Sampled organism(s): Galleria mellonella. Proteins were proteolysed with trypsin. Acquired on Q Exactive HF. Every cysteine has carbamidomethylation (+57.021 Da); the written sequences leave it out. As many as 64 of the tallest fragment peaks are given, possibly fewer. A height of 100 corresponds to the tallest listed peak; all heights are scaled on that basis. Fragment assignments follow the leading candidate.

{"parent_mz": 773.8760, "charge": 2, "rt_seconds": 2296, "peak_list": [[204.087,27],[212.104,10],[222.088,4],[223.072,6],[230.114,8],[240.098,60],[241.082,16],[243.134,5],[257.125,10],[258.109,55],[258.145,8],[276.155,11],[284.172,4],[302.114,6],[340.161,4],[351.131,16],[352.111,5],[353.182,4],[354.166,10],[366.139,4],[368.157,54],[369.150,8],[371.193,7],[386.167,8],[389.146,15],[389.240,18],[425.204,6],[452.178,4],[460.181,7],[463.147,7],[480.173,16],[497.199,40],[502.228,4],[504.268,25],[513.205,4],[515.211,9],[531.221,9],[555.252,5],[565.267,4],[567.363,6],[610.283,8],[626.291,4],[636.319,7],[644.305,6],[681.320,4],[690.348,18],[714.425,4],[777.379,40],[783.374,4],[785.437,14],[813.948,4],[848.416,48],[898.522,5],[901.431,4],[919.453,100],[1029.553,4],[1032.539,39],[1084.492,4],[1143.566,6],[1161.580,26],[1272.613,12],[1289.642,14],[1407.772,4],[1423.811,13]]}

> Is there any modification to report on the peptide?
Modifications to report: none.

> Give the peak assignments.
{"230.114": "a2", "240.098": "b2-H2O", "241.082": "b2-NH3", "243.134": "int(EI)", "257.125": "int(QQ)", "258.109": "b2", "258.145": "y2-H2O", "276.155": "y2", "302.114": "int(WD)", "353.182": "int(QEI-H2O)", "368.157": "b3-H2O", "371.193": "int(QEI)", "386.167": "b3", "389.146": "int(SWD)", "389.240": "y3", "460.181": "int(ASWD)", "497.199": "b4-H2O", "502.228": "int(SWDL)", "504.268": "y4", "515.211": "b4", "610.283": "b5-H2O", "636.319": "y11-H2O++", "681.320": "b6-H2O", "690.348": "y5", "777.379": "y6", "848.416": "y7", "919.453": "y8", "1032.539": "y9", "1143.566": "y10-H2O", "1161.580": "y10", "1272.613": "y11-NH3", "1289.642": "y11"}

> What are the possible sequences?
EQQEIAASWDLEK [0.99]